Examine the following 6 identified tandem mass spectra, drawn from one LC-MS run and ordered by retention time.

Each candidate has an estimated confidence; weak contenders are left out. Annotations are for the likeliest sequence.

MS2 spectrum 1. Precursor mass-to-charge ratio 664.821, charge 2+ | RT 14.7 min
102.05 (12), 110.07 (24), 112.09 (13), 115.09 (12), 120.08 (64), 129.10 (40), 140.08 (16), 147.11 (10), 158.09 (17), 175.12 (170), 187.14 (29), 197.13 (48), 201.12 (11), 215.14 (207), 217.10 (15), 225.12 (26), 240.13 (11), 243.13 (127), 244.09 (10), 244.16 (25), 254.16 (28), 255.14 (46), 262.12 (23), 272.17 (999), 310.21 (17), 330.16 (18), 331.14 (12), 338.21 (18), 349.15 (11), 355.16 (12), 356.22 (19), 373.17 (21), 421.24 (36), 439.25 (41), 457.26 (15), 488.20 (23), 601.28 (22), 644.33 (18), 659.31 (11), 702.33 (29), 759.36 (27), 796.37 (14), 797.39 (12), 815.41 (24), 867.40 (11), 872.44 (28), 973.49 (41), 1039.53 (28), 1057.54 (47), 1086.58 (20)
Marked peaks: 147.11: y1+ +K | 244.16: y2+ +P | 659.31: y5+ +WDN | 796.37: y6+ +H | 867.40: y7+ +A | 262.12: b2+ +FN | 349.15: b3+ +S | 129.10: y1-H2O+ | 331.14: b3-H2O+ | 110.07: immonium H | 120.08: immonium F
Interpretation: FNSLAHWDNPK
Estimated confidence: 0.90
Close rivals: none in contention
Mods: none | Calculated mass: 1327.6309 Da | Residues whose order the peaks leave open: F1-N2, W7-N9
Likely interfering peptide: ELLTLDEKDPR/2 at m/z 664.85, with 175.12: y1+ | 243.13: b2+ | 272.17: y2+ | 356.22: b3+ | 457.26: b4+ | 644.33: y5+ | 759.36: y6+ | 872.44: y7+ | 973.49: y8+ | 1057.54: b9+ | 1086.58: y9+

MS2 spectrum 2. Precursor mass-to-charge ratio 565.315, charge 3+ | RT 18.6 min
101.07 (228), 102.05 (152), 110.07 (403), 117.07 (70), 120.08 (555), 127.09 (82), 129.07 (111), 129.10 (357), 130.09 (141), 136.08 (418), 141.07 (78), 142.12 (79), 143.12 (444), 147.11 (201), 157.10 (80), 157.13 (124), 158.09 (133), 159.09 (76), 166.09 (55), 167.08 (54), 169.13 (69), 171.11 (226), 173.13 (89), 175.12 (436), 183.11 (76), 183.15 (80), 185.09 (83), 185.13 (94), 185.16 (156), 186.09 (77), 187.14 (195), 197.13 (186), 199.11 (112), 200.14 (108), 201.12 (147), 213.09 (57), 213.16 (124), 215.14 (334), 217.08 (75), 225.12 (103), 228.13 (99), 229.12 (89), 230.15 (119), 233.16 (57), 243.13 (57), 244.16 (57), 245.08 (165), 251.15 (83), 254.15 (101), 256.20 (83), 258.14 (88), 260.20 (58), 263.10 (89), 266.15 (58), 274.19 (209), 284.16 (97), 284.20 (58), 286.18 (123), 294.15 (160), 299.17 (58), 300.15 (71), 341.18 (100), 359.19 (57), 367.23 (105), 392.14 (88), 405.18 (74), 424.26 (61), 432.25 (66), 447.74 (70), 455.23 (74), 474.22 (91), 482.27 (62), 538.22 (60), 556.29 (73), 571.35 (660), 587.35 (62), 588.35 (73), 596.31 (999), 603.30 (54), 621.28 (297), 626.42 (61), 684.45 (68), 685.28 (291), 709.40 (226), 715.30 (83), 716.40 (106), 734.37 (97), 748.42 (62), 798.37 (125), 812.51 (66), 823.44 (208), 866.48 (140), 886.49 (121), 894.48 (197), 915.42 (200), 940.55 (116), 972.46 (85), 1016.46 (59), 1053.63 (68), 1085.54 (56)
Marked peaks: 175.12: y1+ +R | 571.35: y5+ | 286.18: y5++ | 684.45: y6+ +I | 812.51: y7+ +Q | 940.55: y8+ +Q | 1053.63: y9+ +L | 748.42: y13++ | 199.11: b2+ +TP | 158.09: y1-NH3+ | 587.35: y10-NH3++ | 171.11: a2+ | 258.14: a3+ | 266.15: int. PSV-H2O | 284.16: int. PSV | 101.07: immonium Q | 110.07: immonium H | 120.08: immonium F
Interpretation: TPSFAHLQQIPSVIR
Estimated confidence: 0.99
Close rivals: none in contention
Mods: none | Calculated mass: 1692.9311 Da | Residues whose order the peaks leave open: T1-P2, S3-H6, P11-I14

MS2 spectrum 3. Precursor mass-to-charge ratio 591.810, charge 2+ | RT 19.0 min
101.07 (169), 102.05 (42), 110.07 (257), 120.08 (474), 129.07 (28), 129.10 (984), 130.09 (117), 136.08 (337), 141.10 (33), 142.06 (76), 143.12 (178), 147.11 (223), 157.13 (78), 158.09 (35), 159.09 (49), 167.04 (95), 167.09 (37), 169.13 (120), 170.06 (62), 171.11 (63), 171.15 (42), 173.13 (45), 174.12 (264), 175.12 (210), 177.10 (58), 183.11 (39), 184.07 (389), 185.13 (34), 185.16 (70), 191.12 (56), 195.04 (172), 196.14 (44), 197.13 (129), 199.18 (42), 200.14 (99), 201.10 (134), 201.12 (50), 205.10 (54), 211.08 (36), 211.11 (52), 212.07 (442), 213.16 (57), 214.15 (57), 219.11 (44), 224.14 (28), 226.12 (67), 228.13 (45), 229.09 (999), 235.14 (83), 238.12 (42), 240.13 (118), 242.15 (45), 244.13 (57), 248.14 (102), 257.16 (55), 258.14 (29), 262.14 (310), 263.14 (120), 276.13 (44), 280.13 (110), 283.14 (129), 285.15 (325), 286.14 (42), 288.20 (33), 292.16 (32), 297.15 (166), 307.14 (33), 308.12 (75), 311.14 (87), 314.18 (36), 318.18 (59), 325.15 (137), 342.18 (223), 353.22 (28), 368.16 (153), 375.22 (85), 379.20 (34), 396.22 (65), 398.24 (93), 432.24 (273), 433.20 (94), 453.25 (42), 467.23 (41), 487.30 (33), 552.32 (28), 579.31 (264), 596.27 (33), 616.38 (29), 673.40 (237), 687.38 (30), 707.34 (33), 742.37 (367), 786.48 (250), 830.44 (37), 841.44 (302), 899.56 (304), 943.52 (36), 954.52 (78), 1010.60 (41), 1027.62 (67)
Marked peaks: 147.11: y1+ +K | 262.14: y2+ +D | 375.22: y3+ +L | 432.24: y4+ +G | 579.31: y5+ +F | 742.37: y6+ +Y | 841.44: y7+ +V | 954.52: y8+ +I | 229.09: b2+ +NN | 342.18: b3+ +I | 129.10: y1-H2O+ | 130.09: y1-NH3+ | 244.13: y2-H2O+ | 211.08: b2-H2O+ | 212.07: b2-NH3+ | 325.15: b3-NH3+ | 201.10: a2+ | 314.18: a3+ | 286.14: int. GLD | 318.18: int. FGL | 368.16: int. YFG | 467.23: int. VYFG | 120.08: immonium F | 136.08: immonium Y
Interpretation: NNIVYFGLDK
Estimated confidence: 0.99
Close rivals: none in contention
Mods: none | Calculated mass: 1181.6081 Da | Residues whose order the peaks leave open: none

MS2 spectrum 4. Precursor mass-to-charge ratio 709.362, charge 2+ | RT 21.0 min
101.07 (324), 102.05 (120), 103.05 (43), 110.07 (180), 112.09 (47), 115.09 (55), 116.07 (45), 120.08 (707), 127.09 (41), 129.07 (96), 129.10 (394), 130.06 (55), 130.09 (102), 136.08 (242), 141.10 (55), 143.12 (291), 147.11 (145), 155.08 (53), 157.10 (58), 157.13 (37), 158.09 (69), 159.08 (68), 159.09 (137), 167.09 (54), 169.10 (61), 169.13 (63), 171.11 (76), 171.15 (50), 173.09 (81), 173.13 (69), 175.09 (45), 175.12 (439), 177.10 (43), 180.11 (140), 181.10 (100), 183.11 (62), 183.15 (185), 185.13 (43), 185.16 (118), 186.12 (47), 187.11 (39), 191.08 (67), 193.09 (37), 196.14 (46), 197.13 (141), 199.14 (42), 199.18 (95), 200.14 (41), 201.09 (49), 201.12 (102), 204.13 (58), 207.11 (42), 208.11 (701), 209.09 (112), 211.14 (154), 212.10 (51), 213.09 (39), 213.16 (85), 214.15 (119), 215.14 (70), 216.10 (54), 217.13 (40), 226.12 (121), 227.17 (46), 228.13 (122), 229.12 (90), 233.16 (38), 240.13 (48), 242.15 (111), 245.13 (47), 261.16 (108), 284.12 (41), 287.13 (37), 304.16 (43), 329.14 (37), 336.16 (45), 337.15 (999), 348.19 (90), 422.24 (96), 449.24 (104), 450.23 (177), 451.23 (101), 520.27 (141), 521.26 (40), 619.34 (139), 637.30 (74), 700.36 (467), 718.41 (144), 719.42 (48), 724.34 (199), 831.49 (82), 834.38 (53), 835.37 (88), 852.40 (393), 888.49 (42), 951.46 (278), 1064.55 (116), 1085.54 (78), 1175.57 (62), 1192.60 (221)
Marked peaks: 175.12: y1+ +R | 304.16: y2+ +E | 451.23: y3+ +F | 637.30: y4+ +W | 724.34: y5+ +S | 852.40: y6+ +Q | 951.46: y7+ +V | 1064.55: y8+ +L | 1192.60: y9+ +Q | 226.12: b2+ +QP | 158.09: y1-NH3+ | 287.13: y2-NH3+ | 834.38: y6-H2O+ | 835.37: y6-NH3+ | 1175.57: y9-NH3+ | 208.11: b2-H2O+ | 209.09: b2-NH3+ | 336.16: b3-H2O+ | 337.15: b3-NH3+ | 450.23: b4-NH3+ | 101.07: a1+ | 700.36: precursor-H2O++ | 185.16: int. LV-CO | 200.14: int. VQ-CO | 213.16: int. LV | 214.15: int. QL-CO | 216.10: int. QS | 228.13: int. VQ | 242.15: int. QL | 102.05: immonium E | 112.09: immonium R-NH3 | 120.08: immonium F | 159.09: immonium W
Interpretation: QPQLVQSWFER
Estimated confidence: 0.99
Close rivals: none in contention
Mods: none | Calculated mass: 1416.7150 Da | Residues whose order the peaks leave open: Q1-P2

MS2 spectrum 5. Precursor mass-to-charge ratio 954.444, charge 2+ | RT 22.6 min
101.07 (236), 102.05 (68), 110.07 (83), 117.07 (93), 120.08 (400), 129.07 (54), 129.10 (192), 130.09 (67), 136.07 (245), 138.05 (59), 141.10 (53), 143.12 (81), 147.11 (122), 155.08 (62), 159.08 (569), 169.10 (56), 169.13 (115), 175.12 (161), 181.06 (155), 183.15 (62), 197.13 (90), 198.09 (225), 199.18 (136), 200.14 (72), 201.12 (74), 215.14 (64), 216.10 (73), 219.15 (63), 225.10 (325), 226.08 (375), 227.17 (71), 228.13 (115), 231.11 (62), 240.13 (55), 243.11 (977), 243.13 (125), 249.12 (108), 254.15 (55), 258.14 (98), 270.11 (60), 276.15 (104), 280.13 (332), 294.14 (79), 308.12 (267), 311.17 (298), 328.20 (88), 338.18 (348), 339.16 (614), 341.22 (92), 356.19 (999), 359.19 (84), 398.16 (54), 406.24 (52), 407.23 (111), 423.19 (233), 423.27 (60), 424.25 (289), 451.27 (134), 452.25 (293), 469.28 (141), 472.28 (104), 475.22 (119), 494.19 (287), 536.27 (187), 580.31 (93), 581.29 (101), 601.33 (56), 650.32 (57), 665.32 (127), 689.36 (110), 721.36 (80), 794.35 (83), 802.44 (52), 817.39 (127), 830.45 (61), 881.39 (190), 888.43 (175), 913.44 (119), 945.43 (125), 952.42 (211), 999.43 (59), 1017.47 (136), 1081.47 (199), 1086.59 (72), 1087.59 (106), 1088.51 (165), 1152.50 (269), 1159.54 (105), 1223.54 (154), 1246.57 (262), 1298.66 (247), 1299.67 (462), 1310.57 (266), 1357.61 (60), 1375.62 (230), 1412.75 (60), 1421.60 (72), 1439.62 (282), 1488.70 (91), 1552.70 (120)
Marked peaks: 147.11: y1+ +K | 276.15: y2+ +E | 423.19: y3+ +M[+15.9949] | 536.27: y4+ +L | 665.32: y5+ +E | 794.35: y6+ +E | 881.39: y7+ +S | 952.42: y8+ +A | 1081.47: y9+ +E | 1152.50: y10+ +A | 1223.54: y11+ +A | 1310.57: y12+ +S | 1439.62: y13+ +E | 1552.70: y14+ +I | 243.11: b2+ +QN | 356.19: b3+ +L | 469.28: b4+ +I | 129.10: y1-H2O+ | 130.09: y1-NH3+ | 258.14: y2-H2O+ | 359.19: y3-CH4SO+ | 472.28: y4-CH4SO+ | 817.39: y7-CH4SO+ | 888.43: y8-CH4SO+ | 1017.47: y9-CH4SO+ | 1088.51: y10-CH4SO+ | 1159.54: y11-CH4SO+ | 1246.57: y12-CH4SO+ | 1375.62: y13-CH4SO+ | 1421.60: y13-H2O+ | 1488.70: y14-CH4SO+ | 225.10: b2-H2O+ | 226.08: b2-NH3+ | 338.18: b3-H2O+ | 339.16: b3-NH3+ | 451.27: b4-H2O+ | 452.25: b4-NH3+ | 580.31: b5-H2O+ | 581.29: b5-NH3+ | 101.07: a1+ | 328.20: a3+ | 945.43: precursor-H2O++ | 159.08: int. SA | 199.18: int. LI-CO | 200.14: int. NL-CO | 215.14: int. IE-CO | 227.17: int. LI | 228.13: int. NL | 243.13: int. IE | 341.22: int. NLI | 102.05: immonium E
Interpretation: QNLIESAAEASEELM[+15.9949]EK
Estimated confidence: 0.99
Close rivals: none in contention
Mods: oxidation on M15 | Calculated mass: 1906.8830 Da | Residues whose order the peaks leave open: Q1-N2

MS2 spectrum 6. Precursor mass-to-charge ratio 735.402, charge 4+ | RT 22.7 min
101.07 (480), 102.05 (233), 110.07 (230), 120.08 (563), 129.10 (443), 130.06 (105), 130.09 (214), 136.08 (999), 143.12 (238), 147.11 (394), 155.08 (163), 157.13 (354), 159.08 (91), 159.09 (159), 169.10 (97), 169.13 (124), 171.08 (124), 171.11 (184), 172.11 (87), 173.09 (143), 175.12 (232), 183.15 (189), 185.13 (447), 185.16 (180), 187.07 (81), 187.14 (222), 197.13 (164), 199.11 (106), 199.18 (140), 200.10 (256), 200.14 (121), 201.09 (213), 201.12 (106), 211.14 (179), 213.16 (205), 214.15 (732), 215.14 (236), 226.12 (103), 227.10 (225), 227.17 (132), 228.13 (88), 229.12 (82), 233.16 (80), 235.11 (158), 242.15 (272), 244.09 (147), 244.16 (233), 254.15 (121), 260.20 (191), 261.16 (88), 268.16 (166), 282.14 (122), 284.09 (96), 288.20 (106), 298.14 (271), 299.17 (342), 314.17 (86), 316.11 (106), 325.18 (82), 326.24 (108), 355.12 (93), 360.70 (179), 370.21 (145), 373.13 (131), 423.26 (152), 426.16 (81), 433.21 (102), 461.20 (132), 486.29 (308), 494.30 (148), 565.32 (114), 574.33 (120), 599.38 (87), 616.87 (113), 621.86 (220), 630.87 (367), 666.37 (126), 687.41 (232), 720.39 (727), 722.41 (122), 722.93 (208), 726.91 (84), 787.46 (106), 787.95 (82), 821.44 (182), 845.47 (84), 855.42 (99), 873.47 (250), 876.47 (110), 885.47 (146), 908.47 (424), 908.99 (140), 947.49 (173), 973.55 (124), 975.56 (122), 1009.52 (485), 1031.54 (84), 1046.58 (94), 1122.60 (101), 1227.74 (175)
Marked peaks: 147.11: y1+ +K | 260.20: y2+ +L | 423.26: y3+ +Y | 494.30: y4+ +A | 720.39: y6+ +PE | 360.70: y6++ | 821.44: y7+ +T | 908.47: y8+ +S | 185.13: b2+ +LA | 314.17: b3+ +E | 975.56: b9+ | 1046.58: b10+ +A | 574.33: b11++ +T | 630.87: b12++ +L | 687.41: b13++ +L | 722.93: b14++ +A | 787.46: b15++ +E | 129.10: y1-H2O+ | 130.09: y1-NH3+ | 565.32: b11-H2O++ | 621.86: b12-H2O++ | 157.13: a2+ | 298.14: int. PEA | 316.11: int. AED | 461.20: int. PEAY | 102.05: immonium E | 110.07: immonium H | 136.08: immonium Y
Interpretation: LAESHKPLVATLLAEDAALSSTPEAYLK
Estimated confidence: 0.90
Close rivals: none in contention
Mods: none | Calculated mass: 2937.5699 Da | Residues whose order the peaks leave open: L1-A2, S4-V9, D16-S20, P23-E24

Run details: Cleaved with trypsin. Fragment spectra were generated by HCD and measured on Q Exactive HF.